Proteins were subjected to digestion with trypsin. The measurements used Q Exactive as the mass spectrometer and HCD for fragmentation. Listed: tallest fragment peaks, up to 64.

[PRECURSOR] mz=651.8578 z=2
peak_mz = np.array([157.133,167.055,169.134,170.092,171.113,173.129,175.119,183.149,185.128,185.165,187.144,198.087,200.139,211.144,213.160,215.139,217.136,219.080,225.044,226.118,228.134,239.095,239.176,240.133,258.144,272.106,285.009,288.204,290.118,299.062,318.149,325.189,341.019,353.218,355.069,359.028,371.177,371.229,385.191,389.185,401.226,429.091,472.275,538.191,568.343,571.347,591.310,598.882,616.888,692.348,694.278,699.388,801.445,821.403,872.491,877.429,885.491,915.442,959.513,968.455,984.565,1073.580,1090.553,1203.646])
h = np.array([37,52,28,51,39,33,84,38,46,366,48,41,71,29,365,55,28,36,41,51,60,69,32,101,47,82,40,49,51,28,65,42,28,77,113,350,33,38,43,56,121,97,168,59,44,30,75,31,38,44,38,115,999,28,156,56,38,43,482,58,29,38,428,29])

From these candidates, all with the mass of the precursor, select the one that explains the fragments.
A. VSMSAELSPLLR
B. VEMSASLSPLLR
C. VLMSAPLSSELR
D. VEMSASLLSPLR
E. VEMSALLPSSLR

Choice C, VLMSAPLSSELR.

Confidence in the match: 99%
Fragment matches: 175.119 y1 +R | 288.204 y2 +L | 591.310 y5 +SSE | 801.445 y7 +PL | 401.226 y7^2 | 872.491 y8 +A | 959.513 y9 +S | 1090.553 y10 +M | 1203.646 y11 +L | 213.160 b2 +VL | 185.165 a2 | 183.149 int. PL-CO | 211.144 int. PL | 219.080 int. MS | 272.106 int. MSA-H2O | 290.118 int. MSA